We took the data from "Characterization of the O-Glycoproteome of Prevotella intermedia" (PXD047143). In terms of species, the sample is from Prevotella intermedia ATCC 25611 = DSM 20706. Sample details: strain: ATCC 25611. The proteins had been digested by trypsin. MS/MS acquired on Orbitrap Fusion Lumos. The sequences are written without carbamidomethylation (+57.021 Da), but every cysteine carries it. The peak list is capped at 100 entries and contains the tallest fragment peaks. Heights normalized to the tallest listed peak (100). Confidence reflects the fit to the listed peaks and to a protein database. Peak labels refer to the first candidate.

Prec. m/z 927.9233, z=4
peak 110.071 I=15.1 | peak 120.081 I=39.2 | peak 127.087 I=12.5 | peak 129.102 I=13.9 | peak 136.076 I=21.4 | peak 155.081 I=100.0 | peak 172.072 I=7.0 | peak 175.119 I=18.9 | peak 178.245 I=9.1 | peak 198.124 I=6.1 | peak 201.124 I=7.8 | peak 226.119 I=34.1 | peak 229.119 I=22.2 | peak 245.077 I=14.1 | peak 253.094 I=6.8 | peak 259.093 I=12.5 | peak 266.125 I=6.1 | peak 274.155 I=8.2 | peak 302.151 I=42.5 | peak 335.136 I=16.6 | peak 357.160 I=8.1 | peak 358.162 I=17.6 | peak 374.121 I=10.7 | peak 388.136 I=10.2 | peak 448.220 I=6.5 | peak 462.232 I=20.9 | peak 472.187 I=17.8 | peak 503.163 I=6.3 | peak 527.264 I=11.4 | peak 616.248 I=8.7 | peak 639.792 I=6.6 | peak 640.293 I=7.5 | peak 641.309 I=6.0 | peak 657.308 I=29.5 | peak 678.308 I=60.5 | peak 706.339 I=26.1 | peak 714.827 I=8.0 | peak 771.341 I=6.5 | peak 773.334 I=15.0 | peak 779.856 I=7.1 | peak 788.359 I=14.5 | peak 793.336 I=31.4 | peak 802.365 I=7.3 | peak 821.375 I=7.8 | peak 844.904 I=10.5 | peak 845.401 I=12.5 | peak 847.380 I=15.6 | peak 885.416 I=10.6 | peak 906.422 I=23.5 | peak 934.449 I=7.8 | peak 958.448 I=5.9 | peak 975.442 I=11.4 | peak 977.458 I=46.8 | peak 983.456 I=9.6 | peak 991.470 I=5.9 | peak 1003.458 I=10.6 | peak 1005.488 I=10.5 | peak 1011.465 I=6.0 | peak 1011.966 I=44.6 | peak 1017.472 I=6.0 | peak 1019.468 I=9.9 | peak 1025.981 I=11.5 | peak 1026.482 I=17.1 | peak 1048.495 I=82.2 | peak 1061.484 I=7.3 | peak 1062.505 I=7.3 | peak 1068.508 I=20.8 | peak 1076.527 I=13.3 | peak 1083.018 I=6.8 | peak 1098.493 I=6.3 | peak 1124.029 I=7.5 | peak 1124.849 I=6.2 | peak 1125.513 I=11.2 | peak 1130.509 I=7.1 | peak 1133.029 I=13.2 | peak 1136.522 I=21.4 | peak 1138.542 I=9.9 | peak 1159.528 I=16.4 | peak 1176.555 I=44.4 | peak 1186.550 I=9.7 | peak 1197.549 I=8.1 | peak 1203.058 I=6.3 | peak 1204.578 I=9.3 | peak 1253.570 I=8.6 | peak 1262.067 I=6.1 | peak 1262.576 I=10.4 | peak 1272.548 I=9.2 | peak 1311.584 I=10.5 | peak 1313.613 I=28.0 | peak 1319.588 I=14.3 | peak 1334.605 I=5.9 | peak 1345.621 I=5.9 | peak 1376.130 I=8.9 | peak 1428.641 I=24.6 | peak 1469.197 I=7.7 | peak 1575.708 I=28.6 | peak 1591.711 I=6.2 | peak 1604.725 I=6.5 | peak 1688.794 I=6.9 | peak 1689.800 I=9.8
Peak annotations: 175.119 is y1 | 462.232 is y4 | 678.308 is y6 | 793.336 is y7 | 906.422 is y8 | 977.458 is y9 | 1048.495 is y10 | 1176.555 is y11 | 1313.613 is y12 | 657.308 is y12²⁺ | 1428.641 is y13 | 714.827 is y13²⁺ | 1575.708 is y14 | 788.359 is y14²⁺ | 1688.794 is y15 | 844.904 is y15²⁺ | 983.456 is y17²⁺ | 1011.966 is y18²⁺ | 1068.508 is y19²⁺ | 1133.029 is y20²⁺ | 1197.549 is y21²⁺ | 1262.067 is y22²⁺ | 1319.588 is y23²⁺ | 1376.130 is y24²⁺ | 1591.711 is y28²⁺ | 1061.484 is y28³⁺ | 1136.522 is y30³⁺ | 155.081 is b2 | 302.151 is b3 | 527.264 is b5 | 773.334 is b7 | 958.448 is b9 | 1159.528 is y11-NH3 | 1003.458 is y18-NH3²⁺ | 1124.029 is y20-H2O²⁺ | 1253.570 is y22-NH3²⁺ | 640.293 is b6-H2O | 127.087 is a2 | 274.155 is a3 | 172.072 is int GN | 198.124 is int PQ-CO | 201.124 is int LD-CO | 226.119 is int PQ | 229.119 is int LD | 245.077 is int DE | 253.094 is int DH | 259.093 is int EE | 266.125 is int HQ | 335.136 is int GNY | 357.160 is int PQM | 358.162 is int LDE | 374.121 is int DEE | 388.136 is int EEE | 448.220 is int LGNY | 472.187 is int PQMD | 503.163 is int DEEE | 110.071 is imm. H | 120.081 is imm. F | 136.076 is imm. Y | 845.401 is y15²⁺ M+1 | 1262.576 is y22²⁺ M+1 | 1689.800 is y15 M+1
First choice: PGFPQMDGKLDEEELGNYLFDHQAALDSEGTER
Reliability: 99%
Molecular formula: C160H238N42O58S; Calculated monoisotopic mass: 3707.6686 Da; Precursor error: -1.2 ppm; Bond coverage: 24 of 32; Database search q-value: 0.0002; Residues whose order the peaks leave open: P1-G2, P4-Q5, M6-D7, G8-K9, N17-Y18, S28-E29, G30-E32